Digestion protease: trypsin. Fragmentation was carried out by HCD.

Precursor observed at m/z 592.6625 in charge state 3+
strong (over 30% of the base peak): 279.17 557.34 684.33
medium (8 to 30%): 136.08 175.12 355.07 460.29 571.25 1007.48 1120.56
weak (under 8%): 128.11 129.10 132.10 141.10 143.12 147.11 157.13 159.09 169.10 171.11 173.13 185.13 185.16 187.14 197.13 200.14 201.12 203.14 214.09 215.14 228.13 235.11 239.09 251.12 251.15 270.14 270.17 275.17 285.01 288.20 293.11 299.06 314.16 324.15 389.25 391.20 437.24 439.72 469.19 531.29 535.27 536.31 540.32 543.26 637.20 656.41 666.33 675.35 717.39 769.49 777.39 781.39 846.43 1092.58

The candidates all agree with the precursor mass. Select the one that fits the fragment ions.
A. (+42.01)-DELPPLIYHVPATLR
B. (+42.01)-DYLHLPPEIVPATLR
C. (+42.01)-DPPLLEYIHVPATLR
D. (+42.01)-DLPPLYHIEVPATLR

Candidate B: (+42.01)-DYLHLPPEIVPATLR. Count of matched b and y ions: 8 for A, 14 for B, 8 for C and 9 for D.

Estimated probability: 99%
Fragment annotation:
- y1, 175.12
- y2, 288.20
- y3, 389.25
- y4, 460.29
- y5, 557.34
- y5(2+), 279.17
- y7, 769.49
- b4, 571.25
- b5, 684.33
- b6, 781.39
- b6(2+), 391.20
- b7(2+), 439.72
- b8, 1007.48
- b9, 1120.56
- y5-17, 540.32
- y5-18(2+), 270.17
- b5-18, 666.33
- a2, 293.11
- a4, 543.26
- int. PA-28, 141.10
- int. PA, 169.10
- int. TL-28, 187.14
- int. VP, 197.13
- int. TL, 215.14
- int. LH, 251.15
- int. PAT, 270.14
- int. PPE, 324.15
- int. LPPE, 437.24
- int. PPEIV, 536.31
- imm Y, 136.08